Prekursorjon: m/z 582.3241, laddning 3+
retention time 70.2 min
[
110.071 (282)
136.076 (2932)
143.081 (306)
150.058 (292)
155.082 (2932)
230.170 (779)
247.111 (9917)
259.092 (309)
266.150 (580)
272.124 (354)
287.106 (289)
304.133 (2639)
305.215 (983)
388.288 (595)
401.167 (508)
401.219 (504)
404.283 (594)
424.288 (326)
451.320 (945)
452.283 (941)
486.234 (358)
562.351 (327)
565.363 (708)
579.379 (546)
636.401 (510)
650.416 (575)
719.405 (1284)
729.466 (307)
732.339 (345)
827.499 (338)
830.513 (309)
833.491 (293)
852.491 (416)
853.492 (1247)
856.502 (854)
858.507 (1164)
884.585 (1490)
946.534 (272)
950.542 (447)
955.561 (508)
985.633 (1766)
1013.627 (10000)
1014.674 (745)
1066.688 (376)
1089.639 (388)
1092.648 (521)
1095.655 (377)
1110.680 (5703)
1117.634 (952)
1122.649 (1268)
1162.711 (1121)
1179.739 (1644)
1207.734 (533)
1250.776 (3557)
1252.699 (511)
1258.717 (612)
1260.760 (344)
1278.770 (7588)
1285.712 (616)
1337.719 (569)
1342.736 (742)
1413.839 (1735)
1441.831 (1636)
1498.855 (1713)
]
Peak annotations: 150.058 y1, 247.111 y2, 304.133 y3, 732.339 y7, 452.283 b1, 884.585 b2, 1013.627 b3, 1110.680 b4, 1207.734 b5, 1278.770 b6, 1441.831 b7, 1498.855 b8, 1260.760 b6-H2O, 424.288 a1, 985.633 a3, 1179.739 a5, 1250.776 a6, 1413.839 a7, 155.082 int. GP, 266.150 int. PPA, 486.234 int. PPAYG, 562.351 int. K[TMTpro]E, 136.076 imm(Y), 305.215 intact tag
Suggested sequence: [TMTpro]-FK[TMTpro]EPPAYGPM - very high
Modifications: a TMTpro tag on the N-terminus and a TMTpro tag on K2
Precursor error: -0.6 ppm
Matched intensity: 71%
Bond coverage: 9 of 9
Protein's organism: Rattus norvegicus
Neutral mass: 1743.950 Da

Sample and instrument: The biological source of the sample is Rattus norvegicus. enzyme=trypsin. Acquired on Q Exactive HF.